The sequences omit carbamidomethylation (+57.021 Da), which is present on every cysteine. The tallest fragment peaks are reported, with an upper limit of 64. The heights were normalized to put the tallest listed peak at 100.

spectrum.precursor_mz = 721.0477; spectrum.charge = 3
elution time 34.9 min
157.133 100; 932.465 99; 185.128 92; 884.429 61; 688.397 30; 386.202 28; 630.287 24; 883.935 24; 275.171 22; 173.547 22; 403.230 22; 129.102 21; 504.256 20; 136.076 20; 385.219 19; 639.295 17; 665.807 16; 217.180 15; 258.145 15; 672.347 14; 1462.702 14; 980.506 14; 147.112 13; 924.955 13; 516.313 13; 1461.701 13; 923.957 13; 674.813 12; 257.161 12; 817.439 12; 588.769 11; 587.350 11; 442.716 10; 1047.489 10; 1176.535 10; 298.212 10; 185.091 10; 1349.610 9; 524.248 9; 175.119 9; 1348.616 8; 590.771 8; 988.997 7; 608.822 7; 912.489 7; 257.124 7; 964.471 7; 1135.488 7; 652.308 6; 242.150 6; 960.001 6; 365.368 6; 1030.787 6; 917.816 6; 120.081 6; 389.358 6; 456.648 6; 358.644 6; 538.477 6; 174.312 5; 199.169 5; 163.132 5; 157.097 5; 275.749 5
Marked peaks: 147.112 -> y1 +K, 275.171 -> y2 +Q, 403.230 -> y3 +Q, 516.313 -> y4 +I, 587.350 -> y5 +A, 688.397 -> y6 +T, 817.439 -> y7 +E, 980.506 -> y8 +Y, 883.935 -> y15++, 932.465 -> y16++ +P, 185.128 -> b2 +AL, 298.212 -> b3 +L, 129.102 -> y1-H2O, 257.161 -> y2-H2O, 258.145 -> y2-NH3, 385.219 -> y3-H2O, 386.202 -> y3-NH3, 923.957 -> y16-NH3++, 157.133 -> a2, 157.097 -> int. PS-CO, 185.091 -> int. PS, 242.150 -> int. IQ, 257.124 -> int. QQ, 504.256 -> int. PSYR, 672.347 -> int. PSYRPA, 136.076 -> imm Y
Best hit: ALLPSYRPAPDYETAIQQK, 99%
Modifications: none
Formula: C98H153N25O30
Calculated mass: 2160.1215 Da
Precursor error: -0.1 ppm
Share of listed intensity explained: 61%
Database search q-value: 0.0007
Neutral mass: 2160.121 Da

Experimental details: Enzymatic digestion was performed using trypsin. Analysis was carried out on Orbitrap Fusion.